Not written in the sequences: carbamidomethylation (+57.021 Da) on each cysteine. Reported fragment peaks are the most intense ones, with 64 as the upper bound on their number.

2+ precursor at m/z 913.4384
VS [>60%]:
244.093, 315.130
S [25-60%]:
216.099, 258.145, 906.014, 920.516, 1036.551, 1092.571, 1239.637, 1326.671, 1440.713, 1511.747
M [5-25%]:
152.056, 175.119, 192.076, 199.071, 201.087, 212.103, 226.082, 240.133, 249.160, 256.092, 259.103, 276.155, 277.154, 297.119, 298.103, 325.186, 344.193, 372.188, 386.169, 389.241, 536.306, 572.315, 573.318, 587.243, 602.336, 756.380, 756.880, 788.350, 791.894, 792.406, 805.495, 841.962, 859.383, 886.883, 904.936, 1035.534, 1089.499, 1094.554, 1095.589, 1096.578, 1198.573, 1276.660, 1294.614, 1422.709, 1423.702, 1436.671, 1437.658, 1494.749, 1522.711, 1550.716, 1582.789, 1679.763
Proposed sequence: NEAANSFGDDRIFIEK
P(correct): 99%
Chemical formula: C79H120N22O28; Theoretical neutral mass: 1824.8642 Da; Explained intensity: 62%; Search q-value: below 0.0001; Species: Ruegeria pomeroyi; Residues the ladder does not order: N1-E2, R11-I12
Peaks accounted for: 201.087: internal EA | 216.099: a2 | 226.082: b2-H2O | 244.093: b2 | 258.145: y2-H2O | 276.155: y2 | 297.119: b3-H2O | 298.103: b3-NH3 | 315.130: b3 | 386.169: b4 | 389.241: y3 | 536.306: y4 | 587.243: b6 | 756.380: y13 2+ | 756.880: y13 2+ isotope | 791.894: y14 2+ | 805.495: y6 | 904.936: p-NH3 2+ | 920.516: y7 | 1035.534: y8 | 1092.571: y9 | 1239.637: y10 | 1326.671: y11 | 1422.709: y12-H2O | 1423.702: y12-NH3 | 1437.658: b13 | 1440.713: y12 | 1511.747: y13 | 1550.716: b14 | 1582.789: y14 | 1679.763: b15

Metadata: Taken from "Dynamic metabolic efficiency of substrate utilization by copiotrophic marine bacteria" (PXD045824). The study covers Alteromonas macleodii and Ruegeria pomeroyi DSS-3. The sample: strain: DSS-3; material: cells; medium: glucose + acetate. Digestion was done with trypsin. Measured on Orbitrap Fusion.